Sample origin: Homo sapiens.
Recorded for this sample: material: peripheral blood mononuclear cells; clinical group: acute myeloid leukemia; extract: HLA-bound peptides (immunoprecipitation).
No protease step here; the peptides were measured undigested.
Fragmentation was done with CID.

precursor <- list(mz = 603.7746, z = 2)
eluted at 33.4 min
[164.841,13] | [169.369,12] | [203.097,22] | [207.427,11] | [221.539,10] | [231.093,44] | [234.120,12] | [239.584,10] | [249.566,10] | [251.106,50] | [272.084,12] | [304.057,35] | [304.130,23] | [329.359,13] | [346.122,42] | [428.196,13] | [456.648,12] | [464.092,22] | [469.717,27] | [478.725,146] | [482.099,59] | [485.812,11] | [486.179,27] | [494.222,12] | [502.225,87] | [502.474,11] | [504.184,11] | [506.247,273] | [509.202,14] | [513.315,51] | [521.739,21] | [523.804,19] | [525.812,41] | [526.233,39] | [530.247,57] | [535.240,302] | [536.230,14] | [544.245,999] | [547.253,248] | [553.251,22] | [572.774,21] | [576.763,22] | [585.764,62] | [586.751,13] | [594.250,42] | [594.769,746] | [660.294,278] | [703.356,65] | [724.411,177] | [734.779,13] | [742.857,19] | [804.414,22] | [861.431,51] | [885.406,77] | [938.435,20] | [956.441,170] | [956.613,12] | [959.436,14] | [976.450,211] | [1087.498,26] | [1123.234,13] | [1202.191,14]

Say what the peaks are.
251.11	y2
304.13	y3-H2O
346.12	b3
428.20	internal PQAM
469.72	b9-H2O++
478.73	b9++
486.18	b5-H2O
535.24	b10-H2O++
544.25	b10++
547.25	y5
553.25	y10++
594.77	p-H2O++
660.29	b6
703.36	y6
861.43	y8
885.41	b8
938.44	b9-H2O
956.44	b9
976.45	y9

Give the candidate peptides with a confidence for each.
TEDGTRPQAMT (prob. 99%)

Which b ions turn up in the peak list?
b3, b6, b8, b9 and b10.

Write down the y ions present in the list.
y2, y5, y6, y8, y9 and y10.

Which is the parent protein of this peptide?
Extended synaptotagmin-2 (ESYT2, A0FGR8), residues 911 to 921.

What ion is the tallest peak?
Identity of m/z 544.245: b10++ - the first 10 residues (TEDGTRPQAM), charge 2+.